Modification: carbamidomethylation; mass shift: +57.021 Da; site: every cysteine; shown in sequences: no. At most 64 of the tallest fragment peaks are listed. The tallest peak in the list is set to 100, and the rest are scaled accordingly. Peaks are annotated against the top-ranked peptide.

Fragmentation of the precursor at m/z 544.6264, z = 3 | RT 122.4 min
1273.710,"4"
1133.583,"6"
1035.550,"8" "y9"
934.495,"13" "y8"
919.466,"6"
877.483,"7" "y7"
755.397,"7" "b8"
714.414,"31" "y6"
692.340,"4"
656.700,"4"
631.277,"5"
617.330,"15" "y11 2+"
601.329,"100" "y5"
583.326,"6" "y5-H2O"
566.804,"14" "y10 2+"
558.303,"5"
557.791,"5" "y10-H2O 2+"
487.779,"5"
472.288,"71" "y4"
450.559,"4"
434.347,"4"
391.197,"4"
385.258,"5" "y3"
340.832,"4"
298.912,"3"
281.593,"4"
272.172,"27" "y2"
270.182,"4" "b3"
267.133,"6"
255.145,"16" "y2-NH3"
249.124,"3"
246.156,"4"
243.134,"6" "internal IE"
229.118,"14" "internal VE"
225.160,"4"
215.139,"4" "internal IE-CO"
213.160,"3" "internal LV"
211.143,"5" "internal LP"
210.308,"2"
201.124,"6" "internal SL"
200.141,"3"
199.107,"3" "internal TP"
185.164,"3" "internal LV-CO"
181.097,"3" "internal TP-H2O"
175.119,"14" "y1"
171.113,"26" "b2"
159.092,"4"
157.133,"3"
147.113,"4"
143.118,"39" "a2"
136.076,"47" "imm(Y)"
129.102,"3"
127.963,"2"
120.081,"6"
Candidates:
1. GLVETPTGYIESLPR | 0.99
Mods: none | Calculated mass: 1630.8566 Da | Precursor error: +0.4 ppm | Share of listed intensity explained: 83% | Cleavages seen: 13 of 14 | Protein's organism: Homo sapiens | Neutral mass: 1630.857 Da

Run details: Sampled organism(s): Homo sapiens. Sample details: strain: OVCAR3; material: exosomes from cell culture; health: epithelial ovarian cancer; method: Q Exactive LC-MS/MS. Tandem mass spectra were obtained by HCD.